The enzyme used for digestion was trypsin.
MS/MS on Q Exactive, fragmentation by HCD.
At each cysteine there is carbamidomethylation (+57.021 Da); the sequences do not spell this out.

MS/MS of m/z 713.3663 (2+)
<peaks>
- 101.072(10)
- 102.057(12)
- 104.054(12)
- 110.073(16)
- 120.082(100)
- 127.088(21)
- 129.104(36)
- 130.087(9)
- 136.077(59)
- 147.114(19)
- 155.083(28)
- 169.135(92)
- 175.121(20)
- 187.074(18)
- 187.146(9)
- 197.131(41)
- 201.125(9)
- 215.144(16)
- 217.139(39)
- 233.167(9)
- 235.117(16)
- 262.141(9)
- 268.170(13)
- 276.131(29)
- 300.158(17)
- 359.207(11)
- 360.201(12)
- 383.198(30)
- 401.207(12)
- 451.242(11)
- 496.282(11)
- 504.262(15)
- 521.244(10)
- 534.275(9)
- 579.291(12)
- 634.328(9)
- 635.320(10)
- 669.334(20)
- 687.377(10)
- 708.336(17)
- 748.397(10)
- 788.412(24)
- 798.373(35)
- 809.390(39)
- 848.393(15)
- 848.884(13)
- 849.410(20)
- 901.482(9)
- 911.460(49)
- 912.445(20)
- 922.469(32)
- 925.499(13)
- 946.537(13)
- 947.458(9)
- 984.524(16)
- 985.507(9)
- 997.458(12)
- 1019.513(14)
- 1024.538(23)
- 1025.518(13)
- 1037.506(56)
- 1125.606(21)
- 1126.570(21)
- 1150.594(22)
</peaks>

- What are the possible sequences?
  AGFLDLTEQEFR (prob. 0.99)

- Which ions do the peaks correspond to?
  y1	175.121
y3	451.242
y4	579.291
y5	708.336
y6	809.390
y7	922.469
y8	1037.506
y9	1150.594
b3	276.131
y11-NH3²⁺	669.334
a2	101.072
E immonium	102.057
F immonium	120.082

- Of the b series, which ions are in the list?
  b3.

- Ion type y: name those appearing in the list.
  y1, y3, y4, y5, y6, y7, y8 and y9.

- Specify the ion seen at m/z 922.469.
  For m/z 922.469, the assignment is y7: the last 7 residues (LTEQEFR), charge 1+.